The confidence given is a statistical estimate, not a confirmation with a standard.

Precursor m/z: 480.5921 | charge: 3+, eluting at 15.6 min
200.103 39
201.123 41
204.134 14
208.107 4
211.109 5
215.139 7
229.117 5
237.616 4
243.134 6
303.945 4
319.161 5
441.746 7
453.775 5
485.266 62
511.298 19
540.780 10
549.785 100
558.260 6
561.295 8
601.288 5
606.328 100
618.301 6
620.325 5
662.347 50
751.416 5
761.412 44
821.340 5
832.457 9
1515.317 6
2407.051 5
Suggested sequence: EVLESNTRPAPAR
ID confidence: fairly confident
PTMs: none; Molecular formula: C60H102N20O21; Precursor error: +1.1 ppm; Explained intensity: 60%; Backbone bonds with an ion: 5 of 12; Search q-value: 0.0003; Protein match: Large ribosomal subunit protein uL10-like insertion domain-containing protein (PTTT1_LOCUS16988, A0A8J9X1H6); Protein's organism: Phaeodactylum tricornutum; Precursor neutral mass: 1438.754 Da
What each peak is: 201.123 is a2; 211.109 is b2-H2O; 215.139 is internal LE-CO; 229.117 is b2; 243.134 is internal LE; 441.746 is y8^2+; 485.266 is y9^2+; 511.298 is y5; 549.785 is y10^2+; 606.328 is y11^2+; 751.416 is y7-NH3

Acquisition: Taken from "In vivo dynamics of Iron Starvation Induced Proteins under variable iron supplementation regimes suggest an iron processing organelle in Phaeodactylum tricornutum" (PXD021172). organism=Phaeodactylum tricornutum. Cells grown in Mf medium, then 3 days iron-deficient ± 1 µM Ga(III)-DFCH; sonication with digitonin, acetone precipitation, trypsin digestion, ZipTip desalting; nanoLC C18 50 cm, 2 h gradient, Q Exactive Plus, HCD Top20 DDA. Experimental condition: material: cells. Cleaved with trypsin. MS instrument: Q Exactive Plus.